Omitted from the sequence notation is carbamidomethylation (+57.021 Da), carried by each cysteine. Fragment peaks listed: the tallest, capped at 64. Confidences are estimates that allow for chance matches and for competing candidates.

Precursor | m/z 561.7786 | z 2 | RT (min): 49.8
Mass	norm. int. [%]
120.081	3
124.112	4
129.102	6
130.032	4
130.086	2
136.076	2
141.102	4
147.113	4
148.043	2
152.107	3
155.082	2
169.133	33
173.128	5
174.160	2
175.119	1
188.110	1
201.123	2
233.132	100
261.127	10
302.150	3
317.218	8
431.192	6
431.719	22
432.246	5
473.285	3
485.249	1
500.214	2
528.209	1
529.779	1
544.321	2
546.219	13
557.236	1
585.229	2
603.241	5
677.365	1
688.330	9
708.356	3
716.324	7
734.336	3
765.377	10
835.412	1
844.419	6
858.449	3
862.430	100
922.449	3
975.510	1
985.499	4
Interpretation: M(ox)IPGFEDGIK - 0.99
PTMs: oxidation on M1
Monoisotopic mass: 1121.5427 Da
Precursor mass error: -0.0 ppm
Share of listed intensity explained: 75%
Bond coverage: 7 of 9
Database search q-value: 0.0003
Observed mass: 1121.543 Da
Labelled peaks: 120.08: imm. F | 129.10: y1-H2O | 130.09: y1-NH3 | 147.11: y1 | 155.08: int. PG | 233.13: a2 | 261.13: b2 | 302.15: int. PGF | 317.22: y3 | 431.19: int. PGFE | 431.72: y8²⁺ | 432.25: y4 | 529.78: precursor-CH4SO²⁺ | 546.22: int. PGFED | 603.24: int. PGFEDG | 708.36: y6 | 765.38: y7 | 844.42: y8-H2O | 862.43: y8 | 975.51: y9

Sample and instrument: Proteins were proteolysed with trypsin. MS/MS acquired on Q Exactive HF.